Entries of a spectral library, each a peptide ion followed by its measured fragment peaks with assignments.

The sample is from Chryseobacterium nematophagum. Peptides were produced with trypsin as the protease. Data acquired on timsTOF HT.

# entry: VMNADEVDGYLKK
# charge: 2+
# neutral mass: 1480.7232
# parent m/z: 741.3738
# peak_mz,norm. int.,ion
317.128,3,int. MNA
345.160,3,b3
430.160,4,int. NADE
465.174,3,
488.597,3,
489.236,11,
531.216,5,b5
559.295,3,
561.317,4,
562.206,3,
589.356,4,
590.366,4,
601.309,3,
608.377,23,y5
610.314,3,
618.812,4,
626.238,3,
630.273,3,
642.234,6,
657.801,4,
660.266,3,b6
662.353,3,
667.362,4,
678.831,3,
683.336,3,
706.343,3,
723.406,17,y6
724.863,3,
732.871,3,
733.375,5,
733.859,7,
738.603,3,
743.387,4,
750.300,4,
756.883,3,
776.405,4,
792.380,16,
822.468,20,y7
833.463,4,
857.400,3,
859.750,3,
864.338,3,
891.450,9,
933.516,5,y8-H2O
951.519,11,y8
960.410,3,
974.524,3,
991.524,7,
1066.546,30,y9
1067.528,5,
1089.581,4,
1122.547,4,
1137.578,8,y10
1137.589,9,
1218.612,4,
1251.623,29,y11
1251.628,23,
1252.588,4,
1381.665,43,
1462.785,5,
1463.687,16,
1480.826,11,
1481.674,9,
1481.731,100,parent
Est. probability: 0.99